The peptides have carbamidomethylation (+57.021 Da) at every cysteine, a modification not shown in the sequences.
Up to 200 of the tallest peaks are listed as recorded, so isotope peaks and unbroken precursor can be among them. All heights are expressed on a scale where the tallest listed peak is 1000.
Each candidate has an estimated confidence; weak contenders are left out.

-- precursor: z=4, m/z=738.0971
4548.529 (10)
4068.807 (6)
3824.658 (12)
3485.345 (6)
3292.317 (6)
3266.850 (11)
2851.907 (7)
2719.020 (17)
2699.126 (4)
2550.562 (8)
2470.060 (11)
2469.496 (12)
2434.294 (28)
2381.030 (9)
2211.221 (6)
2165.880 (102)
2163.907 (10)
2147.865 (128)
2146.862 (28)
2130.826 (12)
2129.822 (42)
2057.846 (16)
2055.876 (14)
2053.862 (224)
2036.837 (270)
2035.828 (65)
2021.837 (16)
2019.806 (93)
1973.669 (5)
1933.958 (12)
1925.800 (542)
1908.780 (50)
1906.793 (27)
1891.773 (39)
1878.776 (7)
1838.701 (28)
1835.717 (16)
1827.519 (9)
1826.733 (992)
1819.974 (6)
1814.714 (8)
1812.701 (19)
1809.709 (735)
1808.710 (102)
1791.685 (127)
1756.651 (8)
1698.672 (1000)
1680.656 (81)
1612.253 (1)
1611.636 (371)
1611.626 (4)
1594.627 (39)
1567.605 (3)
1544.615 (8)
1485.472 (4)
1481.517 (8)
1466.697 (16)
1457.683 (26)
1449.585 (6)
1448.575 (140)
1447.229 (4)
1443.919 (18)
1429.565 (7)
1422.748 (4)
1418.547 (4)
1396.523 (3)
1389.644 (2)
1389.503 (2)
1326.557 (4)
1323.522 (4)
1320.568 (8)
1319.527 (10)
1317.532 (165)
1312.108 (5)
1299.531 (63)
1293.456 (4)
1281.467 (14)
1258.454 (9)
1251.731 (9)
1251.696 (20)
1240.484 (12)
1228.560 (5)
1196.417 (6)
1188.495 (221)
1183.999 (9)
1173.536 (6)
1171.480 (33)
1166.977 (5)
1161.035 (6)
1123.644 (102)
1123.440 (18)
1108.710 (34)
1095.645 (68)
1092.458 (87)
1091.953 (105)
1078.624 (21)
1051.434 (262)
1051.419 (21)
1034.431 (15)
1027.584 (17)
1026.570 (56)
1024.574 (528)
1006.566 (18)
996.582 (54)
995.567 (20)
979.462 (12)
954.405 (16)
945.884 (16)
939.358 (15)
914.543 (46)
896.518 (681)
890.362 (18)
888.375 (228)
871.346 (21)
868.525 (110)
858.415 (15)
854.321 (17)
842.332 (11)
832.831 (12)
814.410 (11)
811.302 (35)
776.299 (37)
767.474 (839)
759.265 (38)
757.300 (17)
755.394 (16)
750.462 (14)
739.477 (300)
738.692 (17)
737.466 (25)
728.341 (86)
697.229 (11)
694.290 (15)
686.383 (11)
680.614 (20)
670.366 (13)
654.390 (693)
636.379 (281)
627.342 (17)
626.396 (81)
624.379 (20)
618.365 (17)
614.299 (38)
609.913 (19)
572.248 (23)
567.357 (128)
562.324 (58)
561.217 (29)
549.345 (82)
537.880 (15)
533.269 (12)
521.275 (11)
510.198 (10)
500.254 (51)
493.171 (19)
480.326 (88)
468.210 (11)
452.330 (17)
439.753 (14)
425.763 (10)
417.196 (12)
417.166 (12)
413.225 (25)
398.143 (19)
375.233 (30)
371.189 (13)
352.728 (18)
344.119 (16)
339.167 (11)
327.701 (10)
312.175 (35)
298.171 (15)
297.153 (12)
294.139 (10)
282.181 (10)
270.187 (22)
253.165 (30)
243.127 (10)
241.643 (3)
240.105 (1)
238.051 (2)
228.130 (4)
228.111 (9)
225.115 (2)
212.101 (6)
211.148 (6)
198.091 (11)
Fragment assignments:
312.175  y2 +HR
413.225  y3 +T
500.254  y4 +S
614.299  y5 +N
728.341  y6 +N
888.375  y7 +C
1051.434  y8 +Y
1188.495  y9 +H
1317.532  y10 +E
1448.575  y11 +M
1611.636  y12 +Y
537.880  y12+++
1698.672  y13 +S
1826.733  y14 +Q
1925.800  y15 +V
2053.862  y16 +Q
1091.953  y17++ +E
2470.060  y20 +SSI
480.326  b4
567.357  b5 +S
654.390  b6 +S
327.701  b6++
767.474  b7 +I
896.518  b8 +E
1024.574  b9 +Q
1123.644  b10 +V
562.324  b10++
1251.696  b11 +Q
871.346  y7-NH3
1299.531  y10-H2O
1594.627  y12-NH3
1680.656  y13-H2O
1808.710  y14-H2O
1809.709  y14-NH3
1908.780  y15-NH3
954.405  y15-H2O++
2035.828  y16-H2O
2036.837  y16-NH3
2165.880  y17-NH3
253.165  b2-NH3
549.345  b5-H2O
636.379  b6-H2O
375.233  b7-H2O++
439.753  b8-H2O++
1006.566  b9-H2O
452.330  a4
626.396  a6
739.477  a7
868.525  a8
996.582  a9
1095.645  a10
371.189  IEQ internal
417.196  SSIE internal
510.198  QSYM internal
1092.458  y17++ iso1
1449.585  y11 iso1
Peptide candidates:
  IRPISSIEQVQSYMEHYCNNSTHR, confident
Mods: only the fixed ones | Intensity explained: 83% | Bonds covered: 19 of 23 | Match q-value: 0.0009

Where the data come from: Origin (species): Mus musculus. Sample details: material: sperm from caudal epididymis; time: 8 weeks old; multiplexed genotypes: Tmem232 knockout and wild type. The protease here was trypsin. MS/MS acquired on timsTOF Pro. The peak lists were processed by MaxQuant, which moves fragments of known charge to their 1+ m/z.